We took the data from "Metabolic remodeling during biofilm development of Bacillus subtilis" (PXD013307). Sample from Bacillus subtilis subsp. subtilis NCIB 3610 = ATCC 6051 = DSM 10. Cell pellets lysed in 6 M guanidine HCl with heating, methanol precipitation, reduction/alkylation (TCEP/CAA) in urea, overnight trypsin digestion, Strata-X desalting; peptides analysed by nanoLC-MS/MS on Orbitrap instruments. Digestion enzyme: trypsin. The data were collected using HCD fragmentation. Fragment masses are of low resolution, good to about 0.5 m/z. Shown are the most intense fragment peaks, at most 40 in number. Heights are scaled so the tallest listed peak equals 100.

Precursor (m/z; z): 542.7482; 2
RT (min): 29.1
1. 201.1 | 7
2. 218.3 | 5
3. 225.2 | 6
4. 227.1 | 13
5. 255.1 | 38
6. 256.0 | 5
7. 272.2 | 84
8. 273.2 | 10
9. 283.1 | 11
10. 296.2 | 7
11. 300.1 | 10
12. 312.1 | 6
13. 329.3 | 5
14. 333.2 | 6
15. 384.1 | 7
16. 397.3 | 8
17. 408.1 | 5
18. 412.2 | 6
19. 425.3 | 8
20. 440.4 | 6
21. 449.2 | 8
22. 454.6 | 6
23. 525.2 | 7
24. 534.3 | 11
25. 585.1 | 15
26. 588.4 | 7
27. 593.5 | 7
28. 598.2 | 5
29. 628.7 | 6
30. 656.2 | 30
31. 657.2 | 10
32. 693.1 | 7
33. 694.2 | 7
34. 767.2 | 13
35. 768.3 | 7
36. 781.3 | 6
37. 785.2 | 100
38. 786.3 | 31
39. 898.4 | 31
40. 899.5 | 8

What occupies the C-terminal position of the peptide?
Arginine, symbol R.

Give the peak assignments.
585.1 = y4; 656.2 = y5; 785.2 = y6; 898.4 = y7; 300.1 = b2; 408.1 = y3-NH3; 767.2 = y6-H2O; 283.1 = b2-NH3; 272.2 = a2; 657.2 = y5+i; 786.3 = y6+i; 899.5 = y7+i

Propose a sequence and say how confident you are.
WIEAC[+57.0215]SYR
Confidence: very strong
Not ruled out: none close

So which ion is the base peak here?
The peak at m/z 785.2 comes from y6, that is, the last 6 residues (EACSYR), charge 1+.